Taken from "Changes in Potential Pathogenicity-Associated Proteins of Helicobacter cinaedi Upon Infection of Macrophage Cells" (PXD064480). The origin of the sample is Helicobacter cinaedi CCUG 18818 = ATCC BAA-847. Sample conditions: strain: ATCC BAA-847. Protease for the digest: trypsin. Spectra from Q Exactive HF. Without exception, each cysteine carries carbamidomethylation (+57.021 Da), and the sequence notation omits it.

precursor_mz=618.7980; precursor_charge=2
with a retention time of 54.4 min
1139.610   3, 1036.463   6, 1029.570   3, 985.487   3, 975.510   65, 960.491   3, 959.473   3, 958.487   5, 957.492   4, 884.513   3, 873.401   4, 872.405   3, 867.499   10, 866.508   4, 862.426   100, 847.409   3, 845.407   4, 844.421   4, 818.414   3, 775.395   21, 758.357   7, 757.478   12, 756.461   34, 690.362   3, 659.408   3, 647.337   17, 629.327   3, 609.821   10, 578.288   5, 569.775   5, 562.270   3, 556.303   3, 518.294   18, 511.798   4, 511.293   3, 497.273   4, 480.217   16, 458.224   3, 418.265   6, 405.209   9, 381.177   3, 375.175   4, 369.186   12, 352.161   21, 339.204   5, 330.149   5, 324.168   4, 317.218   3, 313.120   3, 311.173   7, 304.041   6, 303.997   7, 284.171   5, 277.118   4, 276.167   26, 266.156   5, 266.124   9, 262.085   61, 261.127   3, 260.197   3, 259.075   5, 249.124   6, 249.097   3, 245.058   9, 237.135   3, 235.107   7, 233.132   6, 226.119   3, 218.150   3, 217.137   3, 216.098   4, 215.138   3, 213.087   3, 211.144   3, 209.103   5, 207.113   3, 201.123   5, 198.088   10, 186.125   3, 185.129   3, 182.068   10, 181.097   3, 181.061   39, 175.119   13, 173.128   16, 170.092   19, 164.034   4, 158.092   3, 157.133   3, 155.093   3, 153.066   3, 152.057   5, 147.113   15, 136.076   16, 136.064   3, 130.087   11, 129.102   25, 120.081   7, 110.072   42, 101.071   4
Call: NM[Oxidation]ISQELETR
Reliability: high
Formula: C49H85N15O20S | Calculated monoisotopic mass: 1235.5816 Da | Error: -0.1 ppm | Protein: ATP synthase gamma chain (atpG, A0AAI8QGD5) | Position in protein: 186-195 | Measured neutral mass: 1235.581 Da
Ion assignments:
- 862.426: y7
- 975.510: y8
- 262.085: b2
- 276.167: y2
- 775.395: y6
- 518.294: y4
- 647.337: y5
- 175.119: y1
- 198.088: b2-CH4SO
- 245.058: b2-NH3
- 405.209: y3
- 311.173: b3-CH4SO
- 958.487: y8-NH3
- 957.492: y8-H2O
- 845.407: y7-NH3
- 844.421: y7-H2O
- 324.168: y5 2+
- 101.071: Q immonium
- 158.092: y1-NH3
- 458.224: internal ISQE
- 629.327: y5-H2O